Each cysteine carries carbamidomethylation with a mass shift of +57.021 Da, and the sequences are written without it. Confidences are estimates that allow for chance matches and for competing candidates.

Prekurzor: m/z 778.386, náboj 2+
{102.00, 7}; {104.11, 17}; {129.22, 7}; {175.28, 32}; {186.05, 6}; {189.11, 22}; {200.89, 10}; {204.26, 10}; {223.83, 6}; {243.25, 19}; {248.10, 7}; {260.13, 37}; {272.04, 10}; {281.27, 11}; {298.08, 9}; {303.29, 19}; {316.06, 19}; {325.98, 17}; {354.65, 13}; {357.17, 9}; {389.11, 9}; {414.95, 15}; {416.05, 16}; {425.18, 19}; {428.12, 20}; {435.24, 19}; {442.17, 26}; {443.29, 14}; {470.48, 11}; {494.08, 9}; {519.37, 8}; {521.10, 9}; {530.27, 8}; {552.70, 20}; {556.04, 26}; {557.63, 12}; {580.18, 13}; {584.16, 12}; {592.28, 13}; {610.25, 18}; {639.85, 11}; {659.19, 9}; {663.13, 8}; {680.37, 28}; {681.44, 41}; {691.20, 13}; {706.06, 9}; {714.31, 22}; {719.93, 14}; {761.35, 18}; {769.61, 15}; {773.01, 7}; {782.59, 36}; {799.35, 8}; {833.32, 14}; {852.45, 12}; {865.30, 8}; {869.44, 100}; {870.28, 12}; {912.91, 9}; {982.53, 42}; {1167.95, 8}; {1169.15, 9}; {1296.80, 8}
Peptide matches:
1. MGAEGGALSTAGHLQR (99%)
Modified residues: none; Calculated mass: 1554.7573 Da; Intensity explained: 48%; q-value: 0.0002; Residues the ladder does not order: M1-G2, G5-A7, G12-H13
Ion assignments: 175.28 y1, 189.11 b2, 260.13 b3, 303.29 y2, 389.11 b4, 416.05 y3, 428.12 b5-H2O, 435.24 y8++, 556.04 y11++ or b7-H2O, 592.28 y5-H2O, 610.25 y5, 681.44 y6, 769.61 p-H2O++, 782.59 y7, 852.45 y8-NH3, 869.44 y8, 870.28 y8 isotope, 982.53 y9, 1296.80 y13

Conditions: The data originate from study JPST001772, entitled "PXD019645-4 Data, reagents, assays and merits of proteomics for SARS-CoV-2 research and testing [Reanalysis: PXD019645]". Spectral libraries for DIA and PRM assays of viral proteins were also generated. Cell lysates digested, fractionated, analysed by LC-MS/MS on an Orbitrap Fusion Lumos. Proteolysis was carried out with trypsin. The experiment used Orbitrap Fusion Lumos as its mass spectrometer. Fragment masses are of low resolution, good to about 0.5 m/z.